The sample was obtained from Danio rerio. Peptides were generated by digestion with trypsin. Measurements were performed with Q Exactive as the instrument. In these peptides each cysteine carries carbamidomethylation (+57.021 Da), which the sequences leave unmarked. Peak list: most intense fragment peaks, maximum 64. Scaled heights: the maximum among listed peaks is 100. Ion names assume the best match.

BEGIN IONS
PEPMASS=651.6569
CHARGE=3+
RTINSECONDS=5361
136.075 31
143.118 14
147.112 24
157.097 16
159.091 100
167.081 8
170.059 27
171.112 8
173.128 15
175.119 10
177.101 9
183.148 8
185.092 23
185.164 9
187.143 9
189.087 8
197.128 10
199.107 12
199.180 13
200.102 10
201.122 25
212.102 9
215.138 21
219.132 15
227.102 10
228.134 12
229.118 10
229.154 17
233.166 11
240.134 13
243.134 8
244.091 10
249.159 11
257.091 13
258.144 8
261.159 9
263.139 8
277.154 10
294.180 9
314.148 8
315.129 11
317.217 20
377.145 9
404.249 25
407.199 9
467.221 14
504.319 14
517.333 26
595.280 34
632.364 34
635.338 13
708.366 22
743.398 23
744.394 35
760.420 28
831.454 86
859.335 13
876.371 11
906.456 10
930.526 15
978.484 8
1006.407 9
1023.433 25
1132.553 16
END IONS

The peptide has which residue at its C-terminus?
Lysine [K].

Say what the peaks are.
147.112 (y1) | 317.217 (y3) | 404.249 (y4) | 517.333 (y5) | 632.364 (y6) | 760.420 (y7) | 831.454 (y8) | 930.526 (y9) | 876.371 (b7) | 1023.433 (b8) | 743.398 (y7-NH3) | 1006.407 (b8-NH3) | 240.134 (LSG-H2O internal) | 258.144 (LSG internal) | 315.129 (AQD internal) | 159.091 (imm. W)

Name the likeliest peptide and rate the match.
WSTEKEDFVAQDLSGLK
Match probability: 99%